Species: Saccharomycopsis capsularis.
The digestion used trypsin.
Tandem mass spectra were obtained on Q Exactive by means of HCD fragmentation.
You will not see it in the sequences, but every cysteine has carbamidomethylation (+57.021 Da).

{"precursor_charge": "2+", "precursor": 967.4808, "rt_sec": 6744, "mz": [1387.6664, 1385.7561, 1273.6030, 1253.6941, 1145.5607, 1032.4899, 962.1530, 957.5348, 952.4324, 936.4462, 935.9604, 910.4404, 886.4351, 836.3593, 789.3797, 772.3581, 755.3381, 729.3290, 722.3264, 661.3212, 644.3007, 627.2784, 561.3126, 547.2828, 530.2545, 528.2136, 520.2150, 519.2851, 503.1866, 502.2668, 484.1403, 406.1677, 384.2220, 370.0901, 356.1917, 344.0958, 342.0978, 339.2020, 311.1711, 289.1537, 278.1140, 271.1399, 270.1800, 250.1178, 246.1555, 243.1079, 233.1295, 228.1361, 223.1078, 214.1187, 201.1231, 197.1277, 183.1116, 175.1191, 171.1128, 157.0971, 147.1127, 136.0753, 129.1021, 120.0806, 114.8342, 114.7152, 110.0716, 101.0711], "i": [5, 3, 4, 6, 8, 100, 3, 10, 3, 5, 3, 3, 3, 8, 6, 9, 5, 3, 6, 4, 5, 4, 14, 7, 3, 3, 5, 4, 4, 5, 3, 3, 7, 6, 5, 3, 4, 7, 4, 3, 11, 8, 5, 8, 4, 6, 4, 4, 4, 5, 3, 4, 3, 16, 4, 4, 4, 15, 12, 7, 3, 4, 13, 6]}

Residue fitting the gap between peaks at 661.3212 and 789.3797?
With a residue mass of 128.0586, glutamine (Q) matches the gap of 128.0585.

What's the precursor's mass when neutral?
1932.947 Da, which is the difference m/z − 1.00728 multiplied by 2.

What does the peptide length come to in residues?
The peptide is 17 residues long.

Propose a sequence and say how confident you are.
LGVNYNQIPVN[Deamidated]CPFAAR
Confidence: high

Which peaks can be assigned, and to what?
mz,ion
101.0711,imm. Q
120.0806,imm. F
129.1021,int(GV-CO)
136.0753,imm. Y
157.0971,int(GV)
171.1128,b2
175.1191,y1
197.1277,int(PV)
214.1187,int(VN)
243.1079,int(NQ)
246.1555,y2
250.1178,int(NY-CO)
270.1800,b3
271.1399,int(GVN)
278.1140,int(NY)
339.2020,int(QIP)
356.1917,int(NQI)
384.2220,b4
406.1677,int(YNQ)
520.2150,int(NYNQ)
530.2545,b5-NH3
547.2828,b5
561.3126,y5
644.3007,b6-NH3
661.3212,b6
772.3581,b7-NH3
789.3797,b7
836.3593,y7
1032.4899,y9
1145.5607,y10
1387.6664,y12